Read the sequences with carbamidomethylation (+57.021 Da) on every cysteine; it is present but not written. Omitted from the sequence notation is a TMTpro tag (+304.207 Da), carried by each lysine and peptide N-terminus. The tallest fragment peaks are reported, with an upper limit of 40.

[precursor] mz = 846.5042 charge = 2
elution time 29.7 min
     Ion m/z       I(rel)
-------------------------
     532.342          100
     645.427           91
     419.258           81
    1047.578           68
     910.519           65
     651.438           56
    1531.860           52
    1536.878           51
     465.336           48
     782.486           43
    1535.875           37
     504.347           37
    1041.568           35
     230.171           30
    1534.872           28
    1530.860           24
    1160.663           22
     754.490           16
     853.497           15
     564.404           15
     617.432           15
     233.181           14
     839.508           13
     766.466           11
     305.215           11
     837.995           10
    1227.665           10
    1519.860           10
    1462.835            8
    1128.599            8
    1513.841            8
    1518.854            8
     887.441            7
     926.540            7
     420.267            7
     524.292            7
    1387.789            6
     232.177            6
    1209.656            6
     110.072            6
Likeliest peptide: not identified
Precursor neutral mass: 1690.994 Da

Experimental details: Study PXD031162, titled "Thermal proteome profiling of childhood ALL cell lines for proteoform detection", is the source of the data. Sample origin: Homo sapiens. Digestion protease: trypsin. Spectra were acquired by HCD fragmentation; the instrument was Q Exactive HF.